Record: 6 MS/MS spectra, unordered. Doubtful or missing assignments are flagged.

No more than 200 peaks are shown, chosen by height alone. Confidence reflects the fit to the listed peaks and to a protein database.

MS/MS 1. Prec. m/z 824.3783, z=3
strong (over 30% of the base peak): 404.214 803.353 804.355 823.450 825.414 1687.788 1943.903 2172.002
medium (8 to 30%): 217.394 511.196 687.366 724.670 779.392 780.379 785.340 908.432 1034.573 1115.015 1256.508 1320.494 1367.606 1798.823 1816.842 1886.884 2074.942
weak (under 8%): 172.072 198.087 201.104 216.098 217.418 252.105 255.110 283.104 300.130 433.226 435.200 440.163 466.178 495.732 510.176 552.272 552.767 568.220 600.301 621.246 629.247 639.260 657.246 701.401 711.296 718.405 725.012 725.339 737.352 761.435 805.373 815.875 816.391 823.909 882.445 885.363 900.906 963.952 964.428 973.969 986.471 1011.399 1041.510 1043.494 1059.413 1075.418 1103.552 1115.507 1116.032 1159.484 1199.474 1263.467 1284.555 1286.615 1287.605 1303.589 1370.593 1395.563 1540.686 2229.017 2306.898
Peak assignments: 172.072: int NG; 198.087: int GAS-18; 216.098: int GAS; 283.104: b4-17; 300.130: b4; 404.214: y4; 511.196: b6-17; 568.220: b7-17; 600.301: y12(2+); 639.260: b8-17; 687.366: y7; 805.373: y26(3+); 908.432: y19(2+); 963.952: y21-17(2+); 986.471: y10; 1115.015: y24(2+); 1115.507: y24(2+) 13C; 1687.788: y18; 1798.823: y19-17; 1886.884: y20; 1943.903: y21; 2074.942: y22; 2172.002: y23; 2229.017: y24
Suggested sequence: GANGPMGAQGASGESGRP(ox)GEP(ox)GLP(ox)GSK
Est. probability: 0.70

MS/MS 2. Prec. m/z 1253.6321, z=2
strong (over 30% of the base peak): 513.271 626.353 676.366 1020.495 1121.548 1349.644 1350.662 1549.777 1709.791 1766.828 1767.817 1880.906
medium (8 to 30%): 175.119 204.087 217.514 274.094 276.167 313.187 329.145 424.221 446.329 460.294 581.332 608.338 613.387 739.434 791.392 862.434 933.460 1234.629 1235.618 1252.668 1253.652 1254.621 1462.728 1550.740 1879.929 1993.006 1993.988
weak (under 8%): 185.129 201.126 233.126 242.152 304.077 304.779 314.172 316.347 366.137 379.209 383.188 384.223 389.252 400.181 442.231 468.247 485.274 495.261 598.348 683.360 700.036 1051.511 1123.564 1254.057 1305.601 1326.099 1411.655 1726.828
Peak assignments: 175.119: y1; 185.129: b2; 201.126: int SI; 242.152: int GAL; 276.167: y2; 313.187: int AGAL; 314.172: b3; 329.145: int EAGA; 389.252: y3; 424.221: b5-18; 442.231: b5; 460.294: y4; 485.274: a6; 495.261: b6-18; 513.271: b6; 608.338: b7-18; 626.353: b7; 676.366: y6; 739.434: b8; 791.392: y7; 862.434: y8; 933.460: y9; 1020.495: y10; 1121.548: y11; 1234.629: y12; 1349.644: y13; 1462.728: y14; 1549.777: y15; 1709.791: y16; 1766.828: y17; 1767.817: y17 13C; 1879.929: y18; 1993.006: y19
Suggested sequence: ALEAGALLGC(cam)SIDITSAADSEAITR selected as M+1
Est. probability: 0.99
PTMs: carbamidomethylation on C10
Intensity explained: 68%
Bonds covered: 21 of 24
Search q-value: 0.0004
Protein: calpain-2 (capn2b, Q504F5)
Order taken from the database: A1-L2, A4-G5, S20-E21

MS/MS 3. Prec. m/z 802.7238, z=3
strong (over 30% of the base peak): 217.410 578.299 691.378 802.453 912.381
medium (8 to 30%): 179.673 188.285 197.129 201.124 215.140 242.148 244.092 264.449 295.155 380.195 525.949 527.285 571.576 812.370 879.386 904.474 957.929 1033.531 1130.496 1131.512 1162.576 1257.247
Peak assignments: 201.124: y4-17(2+); 244.092: int EN; 578.299: y5; 691.378: y6; 904.474: y8; 912.381: b8; 1033.531: y9; 1130.496: b10; 1162.576: y10
Suggested sequence: VFAM(ox)ANDFFAIEENVIC(cam)SALK selected as M+1
Est. probability: 0.90
PTMs: oxidation on M4 and carbamidomethylation on C17
Intensity explained: 36%
Bonds covered: 7 of 20
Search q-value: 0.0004
Protein: Complement C3a, tandem duplicate 3 (c3a.3, F1QX13)
Order taken from the database: V1-F8, F9-A10, N14-V15, C17-K21

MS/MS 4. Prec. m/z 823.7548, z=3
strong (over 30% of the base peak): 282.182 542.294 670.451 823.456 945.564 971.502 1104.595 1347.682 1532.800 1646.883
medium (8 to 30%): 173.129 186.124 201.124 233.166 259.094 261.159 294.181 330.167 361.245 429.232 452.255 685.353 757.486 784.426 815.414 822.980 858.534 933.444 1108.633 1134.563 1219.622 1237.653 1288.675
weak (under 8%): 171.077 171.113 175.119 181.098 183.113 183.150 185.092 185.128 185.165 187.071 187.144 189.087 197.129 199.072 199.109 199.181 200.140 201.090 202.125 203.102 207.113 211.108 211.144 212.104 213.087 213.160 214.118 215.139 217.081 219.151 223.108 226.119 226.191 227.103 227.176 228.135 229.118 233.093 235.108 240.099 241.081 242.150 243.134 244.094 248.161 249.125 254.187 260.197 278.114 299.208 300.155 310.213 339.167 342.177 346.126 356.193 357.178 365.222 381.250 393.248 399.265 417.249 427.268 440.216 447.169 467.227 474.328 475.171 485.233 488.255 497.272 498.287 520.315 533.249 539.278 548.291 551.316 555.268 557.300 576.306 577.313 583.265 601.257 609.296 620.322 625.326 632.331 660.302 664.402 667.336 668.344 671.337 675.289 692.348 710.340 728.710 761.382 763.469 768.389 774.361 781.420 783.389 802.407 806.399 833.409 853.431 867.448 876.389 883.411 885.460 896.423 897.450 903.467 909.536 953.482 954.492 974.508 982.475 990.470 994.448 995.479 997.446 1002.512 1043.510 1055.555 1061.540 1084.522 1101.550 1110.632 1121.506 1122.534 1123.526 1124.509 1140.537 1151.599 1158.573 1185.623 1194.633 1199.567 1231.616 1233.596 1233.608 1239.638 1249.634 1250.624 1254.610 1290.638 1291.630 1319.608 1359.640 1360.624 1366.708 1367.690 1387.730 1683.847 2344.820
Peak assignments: 173.129: a2; 183.113: b2-18; 201.124: b2; 202.125: b2 13C; 260.197: y2; 310.213: int PVL; 330.167: b3; 339.167: int EVQ-18; 346.126: int SEE; 356.193: int VQQ; 357.178: int EVQ; 361.245: y3; 429.232: b4; 474.328: y4; 475.171: int SEEE; 485.233: int EVQQ; 539.278: b5-18; 557.300: b5; 667.336: b6-18; 668.344: b6-18 13C; 670.451: y6; 685.353: b6; 757.486: y7; 783.389: y14-17(2+); 784.426: b7; 833.409: y15-18(2+); 858.534: y8; 867.448: b8-18; 885.460: b8; 945.564: y9; 954.492: b9-18; 1084.522: b10-17; 1101.550: b10; 1108.633: y10; 1237.653: y11; 1359.640: b12; 1366.708: y12; 1683.847: y15
Suggested sequence: SIEVQQVTSEEEYSTSPVLTLK selected as M+2
Est. probability: 0.99
PTMs: none
Intensity explained: 27%
Bonds covered: 17 of 21
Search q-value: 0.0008
Protein: Titin isoform X1 (ttn.1, A0AC58GHJ4)
Order taken from the database: S1-I2, S9-E10, P17-V18, L21-K22

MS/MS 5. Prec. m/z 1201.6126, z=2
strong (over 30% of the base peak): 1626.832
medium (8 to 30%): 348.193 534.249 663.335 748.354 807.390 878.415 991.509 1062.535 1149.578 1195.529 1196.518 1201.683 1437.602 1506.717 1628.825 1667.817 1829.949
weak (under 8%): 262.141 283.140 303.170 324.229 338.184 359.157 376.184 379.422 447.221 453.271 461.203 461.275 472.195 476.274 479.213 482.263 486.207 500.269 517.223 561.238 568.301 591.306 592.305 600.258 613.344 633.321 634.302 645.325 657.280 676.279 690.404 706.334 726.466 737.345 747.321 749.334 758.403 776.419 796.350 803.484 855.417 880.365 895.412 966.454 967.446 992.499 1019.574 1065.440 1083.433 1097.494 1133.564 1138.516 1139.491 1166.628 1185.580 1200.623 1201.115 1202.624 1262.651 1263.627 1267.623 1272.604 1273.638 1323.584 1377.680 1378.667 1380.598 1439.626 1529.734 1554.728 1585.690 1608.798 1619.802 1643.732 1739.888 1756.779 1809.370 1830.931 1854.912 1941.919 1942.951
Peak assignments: 348.193: b3; 461.203: int PDFT; 461.275: b4; 476.274: y4; 479.213: int YLSD; 645.325: b6-18; 663.335: b6; 690.404: y6; 758.403: b7-18; 776.419: b7; 803.484: y7; 1019.574: y9; 1166.628: y10; 1608.798: y14-18; 1626.832: y14; 1739.888: y15; 1854.912: y16
Suggested sequence: ALYLSDLPDFTFSEITLSEIK
Est. probability: 0.90
PTMs: none
Precursor mass error: -8.2 ppm
Intensity explained: 31%
Bonds covered: 10 of 20
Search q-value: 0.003
Protein: Apolipoprotein B-100 (apoba, A0A8N7T7N7)
Order taken from the database: A1-Y3, P8-T11, S13-E14, T16-L17, S18-K21

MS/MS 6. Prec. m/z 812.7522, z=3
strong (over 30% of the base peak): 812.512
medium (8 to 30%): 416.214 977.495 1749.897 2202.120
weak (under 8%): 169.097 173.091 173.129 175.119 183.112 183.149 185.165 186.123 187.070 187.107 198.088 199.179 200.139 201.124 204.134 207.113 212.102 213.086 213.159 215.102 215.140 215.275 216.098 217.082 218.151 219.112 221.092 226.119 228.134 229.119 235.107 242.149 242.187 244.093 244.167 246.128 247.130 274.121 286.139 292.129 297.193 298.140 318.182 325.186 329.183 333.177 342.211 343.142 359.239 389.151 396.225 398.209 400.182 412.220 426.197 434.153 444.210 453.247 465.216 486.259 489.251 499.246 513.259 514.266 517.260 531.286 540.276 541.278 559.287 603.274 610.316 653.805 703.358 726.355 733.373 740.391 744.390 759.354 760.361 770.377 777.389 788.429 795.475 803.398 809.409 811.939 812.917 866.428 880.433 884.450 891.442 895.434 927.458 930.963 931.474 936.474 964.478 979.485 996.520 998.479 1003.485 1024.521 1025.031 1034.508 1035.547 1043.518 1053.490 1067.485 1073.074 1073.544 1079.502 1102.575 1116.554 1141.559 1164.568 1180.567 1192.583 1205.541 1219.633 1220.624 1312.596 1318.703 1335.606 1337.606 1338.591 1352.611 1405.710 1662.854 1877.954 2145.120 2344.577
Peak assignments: 169.097: int PA; 187.070: int DA; 187.107: int SV; 198.088: int QS-18; 200.139: y2-18; 201.124: y2-17; 207.113: a2; 212.102: int GPG; 215.102: int VD; 216.098: int QS; 218.151: y2; 221.092: int YG; 235.107: b2; 242.149: int LQ; 274.121: b3-18; 286.139: int VDA; 292.129: b3; 298.140: int PAE; 325.186: int GPGL; 329.183: int LQS; 333.177: y3; 342.211: int VGK(cam); 396.225: int PGLQ; 416.214: int LQSS; 489.251: y9(2+); 541.278: b6-18; 559.287: b6; 610.316: y11(2+); 703.358: y13(2+); 788.429: y15(2+); 809.409: y7; 880.433: y8; 930.963: y18-17(2+); 977.495: y9; 1024.521: y20(2+); 1025.031: y20(2+) 13C; 1043.518: b21-18(2+); 1073.074: y21(2+); 1219.633: y11; 1318.703: y12; 1405.710: y13; 1662.854: y16; 1749.897: y17; 1877.954: y18; 2145.120: y21; 2202.120: y22
Suggested sequence: AYGPGLQSSGLSVGK(cam)PAEFTVDAK
Est. probability: 0.75

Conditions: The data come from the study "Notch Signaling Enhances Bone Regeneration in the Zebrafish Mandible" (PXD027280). Material from Danio rerio was analysed. The peptides result from digestion with trypsin. MS/MS acquired on Q Exactive HF. Multiply charged fragments may be listed at their singly charged m/z, since the data were charge-deconvoluted.